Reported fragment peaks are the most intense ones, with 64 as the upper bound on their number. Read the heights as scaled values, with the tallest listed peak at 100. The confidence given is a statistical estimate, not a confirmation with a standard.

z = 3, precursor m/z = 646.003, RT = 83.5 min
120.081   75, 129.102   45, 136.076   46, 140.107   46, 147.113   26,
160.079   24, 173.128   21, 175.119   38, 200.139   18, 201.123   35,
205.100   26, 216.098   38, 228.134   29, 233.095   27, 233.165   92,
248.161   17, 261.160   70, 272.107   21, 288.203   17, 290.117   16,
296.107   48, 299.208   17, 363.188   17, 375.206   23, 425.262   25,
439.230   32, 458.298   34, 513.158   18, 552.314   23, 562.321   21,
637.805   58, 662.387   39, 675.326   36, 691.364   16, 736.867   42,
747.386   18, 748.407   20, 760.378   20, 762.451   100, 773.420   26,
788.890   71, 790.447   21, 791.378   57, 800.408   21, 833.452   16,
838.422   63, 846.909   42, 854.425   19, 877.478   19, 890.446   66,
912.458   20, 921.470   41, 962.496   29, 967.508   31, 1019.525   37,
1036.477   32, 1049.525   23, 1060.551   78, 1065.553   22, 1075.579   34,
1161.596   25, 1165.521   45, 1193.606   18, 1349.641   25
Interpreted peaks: 120.081 = imm. F | 175.119 = y1 | 228.134 = int(GGI) | 233.165 = a2 | 261.160 = b2 | 288.203 = y2 | 425.262 = y3 | 562.321 = y4 | 675.326 = y10++ | 691.364 = y5 | 760.378 = y12++ | 788.890 = y13++ | 838.422 = y14++ | 1036.477 = y8 | 1165.521 = y9 | 1349.641 = y10
Possible peptides:
* IFVGGIK(prop)EDTEEHHLR [0.45]
* LFVGGIK(prop)EDTEEHHLR [0.45]

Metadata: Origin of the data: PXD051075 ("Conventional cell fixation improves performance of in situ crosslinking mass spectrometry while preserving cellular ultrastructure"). Organisms in this study: Escherichia coli and Homo sapiens. Protein cleavage by trypsin. These are HCD spectra acquired on Orbitrap Eclipse.